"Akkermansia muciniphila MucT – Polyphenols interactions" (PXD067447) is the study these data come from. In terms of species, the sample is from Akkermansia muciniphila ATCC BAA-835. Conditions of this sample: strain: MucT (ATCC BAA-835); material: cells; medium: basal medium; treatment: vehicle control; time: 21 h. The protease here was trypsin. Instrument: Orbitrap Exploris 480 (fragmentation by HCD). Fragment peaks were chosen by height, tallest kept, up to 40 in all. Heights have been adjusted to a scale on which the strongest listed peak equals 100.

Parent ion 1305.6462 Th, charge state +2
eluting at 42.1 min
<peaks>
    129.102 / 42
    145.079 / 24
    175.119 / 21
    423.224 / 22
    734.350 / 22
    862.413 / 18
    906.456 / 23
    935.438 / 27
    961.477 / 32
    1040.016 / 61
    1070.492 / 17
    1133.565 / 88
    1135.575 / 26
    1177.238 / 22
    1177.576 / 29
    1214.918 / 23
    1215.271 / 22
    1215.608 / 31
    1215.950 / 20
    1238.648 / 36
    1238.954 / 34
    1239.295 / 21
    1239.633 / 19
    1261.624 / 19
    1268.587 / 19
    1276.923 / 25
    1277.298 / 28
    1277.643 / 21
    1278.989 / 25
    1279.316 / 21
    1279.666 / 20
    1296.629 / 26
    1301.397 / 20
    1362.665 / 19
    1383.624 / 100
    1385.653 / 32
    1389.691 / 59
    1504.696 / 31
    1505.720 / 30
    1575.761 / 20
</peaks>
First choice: FALAEPGNIYNRLMNPTADVFEK, tentative; or TGGLEAAYAWIEHHLKPRM[Oxidation]EER, doubtful
More than one sequence is compatible with the scan.
Peak assignments, taking the likeliest candidate: y1-18 (129.10) | y3 (423.22) | y8 (906.46) | y18^2 (1040.02) | prec-18^2 (1296.63)